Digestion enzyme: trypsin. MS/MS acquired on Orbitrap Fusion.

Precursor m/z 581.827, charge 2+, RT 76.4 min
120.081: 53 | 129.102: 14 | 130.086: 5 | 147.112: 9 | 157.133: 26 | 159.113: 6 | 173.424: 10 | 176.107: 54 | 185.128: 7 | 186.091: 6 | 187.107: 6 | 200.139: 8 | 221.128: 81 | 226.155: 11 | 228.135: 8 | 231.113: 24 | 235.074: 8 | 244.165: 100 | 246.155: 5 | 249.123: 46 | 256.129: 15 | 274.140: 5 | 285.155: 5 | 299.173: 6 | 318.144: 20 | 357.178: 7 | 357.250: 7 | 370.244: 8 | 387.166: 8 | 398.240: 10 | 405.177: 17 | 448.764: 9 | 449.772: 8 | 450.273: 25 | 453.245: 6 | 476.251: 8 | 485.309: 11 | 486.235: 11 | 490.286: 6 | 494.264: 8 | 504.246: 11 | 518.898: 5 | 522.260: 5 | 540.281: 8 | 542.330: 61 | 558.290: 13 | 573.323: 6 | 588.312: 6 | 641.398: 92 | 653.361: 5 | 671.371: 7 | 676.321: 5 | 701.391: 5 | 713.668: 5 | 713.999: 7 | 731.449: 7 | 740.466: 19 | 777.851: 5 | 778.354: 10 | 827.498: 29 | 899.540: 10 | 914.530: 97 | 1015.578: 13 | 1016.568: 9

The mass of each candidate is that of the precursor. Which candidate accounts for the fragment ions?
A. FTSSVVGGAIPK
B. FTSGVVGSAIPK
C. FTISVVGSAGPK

FTSSVVGGAIPK, listed as A. Matching b and y ions: 12 for A, 7 for B and 5 for C.

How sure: near certain, 99%
Peak labels: {"y1": 147.112, "y2": 244.165, "y3": 357.250, "y5": 485.309, "y6": 542.330, "y7": 641.398, "y8": 740.466, "y9": 827.498, "y10": 914.530, "y11": 1015.578, "b2": 249.123, "b5": 522.260, "y1-H2O": 129.102, "y1-NH3": 130.086, "y2-H2O": 226.155, "y10-H2O^2": 448.764, "b2-H2O": 231.113, "b3-H2O": 318.144, "b4-H2O": 405.177, "b5-H2O": 504.246, "a2": 221.128, "a5": 494.264, "internal AI-CO": 157.133, "internal SV-CO": 159.113, "internal AI": 185.128, "internal SV": 187.107, "internal SSV-H2O": 256.129, "internal SSV": 274.140, "internal VGGA": 285.155, "internal GGAI": 299.173, "imm(F)": 120.081}